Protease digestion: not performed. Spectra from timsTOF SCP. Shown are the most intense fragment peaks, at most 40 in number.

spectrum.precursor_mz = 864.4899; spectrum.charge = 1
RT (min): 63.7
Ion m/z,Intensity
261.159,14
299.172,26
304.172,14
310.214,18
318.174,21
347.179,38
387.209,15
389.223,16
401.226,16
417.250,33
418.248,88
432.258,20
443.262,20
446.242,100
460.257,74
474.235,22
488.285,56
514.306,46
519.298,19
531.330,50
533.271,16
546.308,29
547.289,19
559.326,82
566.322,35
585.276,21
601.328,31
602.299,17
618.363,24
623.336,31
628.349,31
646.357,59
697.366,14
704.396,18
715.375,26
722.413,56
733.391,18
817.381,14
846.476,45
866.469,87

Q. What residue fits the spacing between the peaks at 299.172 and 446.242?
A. Here the gap is 147.070, a match for phenylalanine (F) with its residue mass of 147.068.

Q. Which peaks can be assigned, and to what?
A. 566.322 [y5+] | 623.336 [y6+ +G] | 722.413 [y7+ +V] | 299.172 [b4+] | 446.242 [b5+ +F] | 559.326 [b6+ +L] | 646.357 [b7+ +S] | 733.391 [b8+ +S] | 704.396 [y7-H2O+] | 628.349 [b7-H2O+] | 715.375 [b8-H2O+] | 418.248 [a5+] | 531.330 [a6+] | 618.363 [a7+] | 846.476 [prec-H2O+] | 304.172 [internal-VGF] | 417.250 [internal-VGFL]

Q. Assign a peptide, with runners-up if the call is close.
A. AAVGFLSSL [99%]